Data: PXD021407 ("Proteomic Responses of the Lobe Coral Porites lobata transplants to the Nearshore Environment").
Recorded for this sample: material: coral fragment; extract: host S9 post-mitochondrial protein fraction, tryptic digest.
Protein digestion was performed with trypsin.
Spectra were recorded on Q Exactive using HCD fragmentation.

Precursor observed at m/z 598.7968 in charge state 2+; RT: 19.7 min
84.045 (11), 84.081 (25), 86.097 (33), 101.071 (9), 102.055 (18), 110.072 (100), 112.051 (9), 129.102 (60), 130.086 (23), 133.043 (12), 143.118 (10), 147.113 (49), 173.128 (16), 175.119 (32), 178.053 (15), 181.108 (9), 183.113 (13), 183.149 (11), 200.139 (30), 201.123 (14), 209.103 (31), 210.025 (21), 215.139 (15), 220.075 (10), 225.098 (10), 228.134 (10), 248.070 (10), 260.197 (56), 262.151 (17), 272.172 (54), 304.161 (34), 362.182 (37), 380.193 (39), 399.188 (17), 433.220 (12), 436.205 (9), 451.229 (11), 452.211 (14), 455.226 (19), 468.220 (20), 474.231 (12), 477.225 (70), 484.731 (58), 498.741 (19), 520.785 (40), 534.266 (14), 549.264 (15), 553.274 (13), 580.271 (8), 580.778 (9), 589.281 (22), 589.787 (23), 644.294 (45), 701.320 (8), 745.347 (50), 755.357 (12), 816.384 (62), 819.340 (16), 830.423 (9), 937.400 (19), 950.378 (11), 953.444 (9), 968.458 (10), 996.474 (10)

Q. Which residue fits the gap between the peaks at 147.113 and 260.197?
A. A gap of 113.084 fits leucine or isoleucine (L/I), residue mass 113.084.

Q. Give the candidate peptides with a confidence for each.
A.
1. VTSHQGPDDLK [0.99]

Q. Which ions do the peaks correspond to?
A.
84.045  immonium Q-NH3
84.081  immonium K-NH3
86.097  immonium L/I
101.071  immonium Q
110.072  immonium H
129.102  y1-H2O
130.086  y1-NH3
147.113  y1
173.128  a2
183.113  b2-H2O
201.123  b2
260.197  y2
455.226  y8++
498.741  y9++
549.264  y10++
553.274  b5
755.357  y7-NH3
937.400  b9
996.474  y9

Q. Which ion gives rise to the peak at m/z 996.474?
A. For m/z 996.474, the assignment is y9: the last 9 residues (SHQGPDDLK), charge 1+.

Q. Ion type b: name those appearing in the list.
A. b2, b5 and b9.